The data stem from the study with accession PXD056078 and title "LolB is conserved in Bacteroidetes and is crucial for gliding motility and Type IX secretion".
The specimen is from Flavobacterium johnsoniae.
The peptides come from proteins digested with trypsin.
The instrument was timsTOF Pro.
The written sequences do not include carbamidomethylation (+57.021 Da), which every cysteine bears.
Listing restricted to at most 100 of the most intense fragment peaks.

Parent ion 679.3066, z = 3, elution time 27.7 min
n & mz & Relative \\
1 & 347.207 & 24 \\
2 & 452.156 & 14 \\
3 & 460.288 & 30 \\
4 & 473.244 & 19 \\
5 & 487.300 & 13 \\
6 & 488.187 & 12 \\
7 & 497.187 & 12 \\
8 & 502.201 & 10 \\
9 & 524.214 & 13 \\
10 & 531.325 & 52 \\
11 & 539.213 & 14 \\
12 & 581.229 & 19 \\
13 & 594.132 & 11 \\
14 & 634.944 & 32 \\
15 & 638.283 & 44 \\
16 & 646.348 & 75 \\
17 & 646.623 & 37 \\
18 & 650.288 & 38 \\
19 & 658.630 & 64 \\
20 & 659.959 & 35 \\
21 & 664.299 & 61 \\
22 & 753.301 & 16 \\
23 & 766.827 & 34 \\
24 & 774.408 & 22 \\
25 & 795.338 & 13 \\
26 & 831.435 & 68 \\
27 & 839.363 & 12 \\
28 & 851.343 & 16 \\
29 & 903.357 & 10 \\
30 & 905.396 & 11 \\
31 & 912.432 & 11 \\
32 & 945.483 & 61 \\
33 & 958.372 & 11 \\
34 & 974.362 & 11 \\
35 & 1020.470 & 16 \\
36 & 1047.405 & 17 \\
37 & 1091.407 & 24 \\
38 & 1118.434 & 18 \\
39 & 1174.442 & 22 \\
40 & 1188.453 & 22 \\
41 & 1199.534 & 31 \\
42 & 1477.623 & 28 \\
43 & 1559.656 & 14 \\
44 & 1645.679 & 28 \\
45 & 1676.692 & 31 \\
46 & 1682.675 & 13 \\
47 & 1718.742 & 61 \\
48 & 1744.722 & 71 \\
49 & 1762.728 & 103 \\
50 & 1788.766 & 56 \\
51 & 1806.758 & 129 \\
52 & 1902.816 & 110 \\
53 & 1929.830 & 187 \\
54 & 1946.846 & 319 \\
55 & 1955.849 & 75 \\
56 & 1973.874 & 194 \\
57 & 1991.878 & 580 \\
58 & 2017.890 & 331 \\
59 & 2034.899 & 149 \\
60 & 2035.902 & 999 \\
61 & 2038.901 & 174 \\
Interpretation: TKETTEYTVNGQDALATR with a calcium ion in place of two protons (+37.947 Da) (unlocalised)
Match probability: 40%
Precursor neutral mass: 2034.898 Da
Peak identities:
| m/z | ion |
|---|---|
| 347.207 | y3+ |
| 460.288 | y4+ |
| 473.244 | y9++ |
| 488.187 | b8-NH3++ |
| 531.325 | y5+ |
| 646.348 | y6+ |
| 753.301 | b13++ |
| 774.408 | y7+ |
| 831.435 | y8+ |
| 839.363 | y15++ |
| 945.483 | y9+ |
| 974.362 | b8-H2O+ |
| 1188.453 | b10-NH3+ |
| 1559.656 | y14-NH3+ |
| 1788.766 | y16-H2O+ |
| 1806.758 | y16+ |